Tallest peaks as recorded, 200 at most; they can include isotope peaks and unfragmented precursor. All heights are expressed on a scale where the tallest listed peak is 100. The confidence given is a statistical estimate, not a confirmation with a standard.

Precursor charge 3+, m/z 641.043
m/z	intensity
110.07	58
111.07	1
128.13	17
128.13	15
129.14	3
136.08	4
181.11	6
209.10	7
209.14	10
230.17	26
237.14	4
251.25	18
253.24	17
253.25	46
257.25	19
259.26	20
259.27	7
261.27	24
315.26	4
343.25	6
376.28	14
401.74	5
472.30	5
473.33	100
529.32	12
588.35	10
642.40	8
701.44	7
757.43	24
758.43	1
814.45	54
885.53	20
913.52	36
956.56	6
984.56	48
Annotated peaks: 376.28: y1, 473.33: y2, 588.35: y3, 701.44: y4, 343.25: b1, 472.30: b2, 529.32: b3, 757.43: b5, 814.45: b6, 913.52: b7, 984.56: b8, 315.26: a1, 885.53: a7, 956.56: a8, 181.11: int AH-CO, 209.10: int AH, 209.14: int HV-CO, 237.14: int HV, 110.07: immonium H, 230.17: intact tag, 128.13: reporter ion, 128.13: reporter ion, 129.14: reporter ion, 111.07: immonium H iso1, 758.43: b5 iso1
Rank 1: (tmt)-LEGIDGVAHVIDPK(tmt) (99%)
Matched intensity: 74%; Source protein: Dynein heavy chain 1, cytosolic (MGAL_10B028898, A0A8B6BRE7); Protein positions: 339-352; Species: Mytilus galloprovincialis; Residues the ladder does not order: I4-D5, H9-V10

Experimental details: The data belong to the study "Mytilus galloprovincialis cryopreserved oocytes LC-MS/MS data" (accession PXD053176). The material is from Mytilus galloprovincialis. Sample conditions: material: oocytes; multiplexed conditions: seawater control, DMSO 1.5 M, ethylene glycol 1.5 M, each cryoprotectant with flash freezing or monitored slow freezing; fraction: 4. The protein sample was treated with trypsin for digestion. Spectra were acquired on LTQ Orbitrap Elite.